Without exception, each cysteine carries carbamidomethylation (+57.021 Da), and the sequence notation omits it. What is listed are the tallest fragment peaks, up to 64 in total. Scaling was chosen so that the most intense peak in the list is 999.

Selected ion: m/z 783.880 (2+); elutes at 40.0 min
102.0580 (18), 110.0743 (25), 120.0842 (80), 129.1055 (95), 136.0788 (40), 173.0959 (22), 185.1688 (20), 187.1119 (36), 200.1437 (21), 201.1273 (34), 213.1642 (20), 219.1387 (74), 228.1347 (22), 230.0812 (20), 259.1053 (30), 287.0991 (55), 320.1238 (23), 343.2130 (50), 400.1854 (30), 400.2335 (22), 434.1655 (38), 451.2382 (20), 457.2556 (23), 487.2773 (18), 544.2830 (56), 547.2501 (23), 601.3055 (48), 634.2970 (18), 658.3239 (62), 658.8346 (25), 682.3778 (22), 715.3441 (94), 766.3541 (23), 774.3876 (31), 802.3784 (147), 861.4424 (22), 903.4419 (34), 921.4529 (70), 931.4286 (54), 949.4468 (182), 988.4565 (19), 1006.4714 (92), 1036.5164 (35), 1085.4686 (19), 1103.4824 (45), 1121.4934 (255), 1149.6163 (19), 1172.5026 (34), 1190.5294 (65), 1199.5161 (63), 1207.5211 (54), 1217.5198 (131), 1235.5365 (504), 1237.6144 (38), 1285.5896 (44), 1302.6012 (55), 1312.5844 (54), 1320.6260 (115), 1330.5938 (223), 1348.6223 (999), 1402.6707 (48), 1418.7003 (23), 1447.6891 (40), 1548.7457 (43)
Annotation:
- 1348.6223: b_15
- 1235.5365: b_14
- 1121.4934: b_13
- 949.4468: b_11
- 802.3784: b_10
- 1217.5198: b_14-H2O
- 1320.6260: a_15
- 715.3441: b_9
- 1006.4714: b_12
- 921.4529: a_11
- 658.3239: b_8
- 544.2830: b_6
- 287.0991: internal GDN
- 1207.5211: y_14-NH3
- 931.4286: b_11-H2O
- 343.2130: b_3
- 601.3055: b_7
- 1103.4824: b_13-H2O
- 1447.6891: b_16
- 434.1655: internal FGDN
- 774.3876: a_10
- 259.1053: internal GGSG
- 457.2556: b_5
- 320.1238: internal FGD
- 228.1347: internal NL
- 400.2335: b_4
- 988.4565: b_12-H2O
Suggested sequence: RSVGGSGGGSFGDNLVT
Certainty: 0.99
Other contenders: none
Theoretical neutral mass: 1565.7434 Da; Bonds covered: 14 of 16; Neutral mass: 1565.745 Da; Residues the ladder does not order: R1-V3

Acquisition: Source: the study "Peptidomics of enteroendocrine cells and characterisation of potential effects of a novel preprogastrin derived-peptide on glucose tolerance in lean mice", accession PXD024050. Biological source: Mus musculus. The samples were not digested with a protease. Measurements were performed with Q Exactive as the instrument.